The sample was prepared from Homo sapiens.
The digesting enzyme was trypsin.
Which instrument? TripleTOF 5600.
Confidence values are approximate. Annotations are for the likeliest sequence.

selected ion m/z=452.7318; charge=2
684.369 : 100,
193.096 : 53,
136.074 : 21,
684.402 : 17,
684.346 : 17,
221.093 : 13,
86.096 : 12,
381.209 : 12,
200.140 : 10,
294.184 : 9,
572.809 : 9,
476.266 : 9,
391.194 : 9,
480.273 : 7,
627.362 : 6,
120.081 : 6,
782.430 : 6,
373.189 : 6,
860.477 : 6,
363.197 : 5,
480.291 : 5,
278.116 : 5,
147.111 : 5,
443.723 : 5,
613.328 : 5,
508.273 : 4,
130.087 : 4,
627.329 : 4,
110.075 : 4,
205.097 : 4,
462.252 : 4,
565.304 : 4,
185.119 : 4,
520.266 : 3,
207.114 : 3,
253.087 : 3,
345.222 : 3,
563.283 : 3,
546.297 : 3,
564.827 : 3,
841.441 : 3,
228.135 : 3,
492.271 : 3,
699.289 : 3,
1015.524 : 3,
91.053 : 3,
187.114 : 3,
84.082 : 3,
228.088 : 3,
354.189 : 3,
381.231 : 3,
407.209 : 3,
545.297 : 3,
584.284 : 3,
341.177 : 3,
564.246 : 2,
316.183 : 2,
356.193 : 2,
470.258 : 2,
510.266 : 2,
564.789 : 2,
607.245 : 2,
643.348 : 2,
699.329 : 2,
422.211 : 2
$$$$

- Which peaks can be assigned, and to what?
  84.082 K-NH3 immonium; 120.081 F immonium; 130.087 y1-NH3+; 136.074 Y immonium; 147.111 y1+; 193.096 a2+; 205.097 int GF; 221.093 b2+; 278.116 b3+; 294.184 y2+; 363.197 y3-H2O+; 381.209 y3+; 443.723 prec-H2O++; 480.273 y4+; 627.362 y5+; 684.369 y6+

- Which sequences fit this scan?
  * GYGFVSFK | 0.99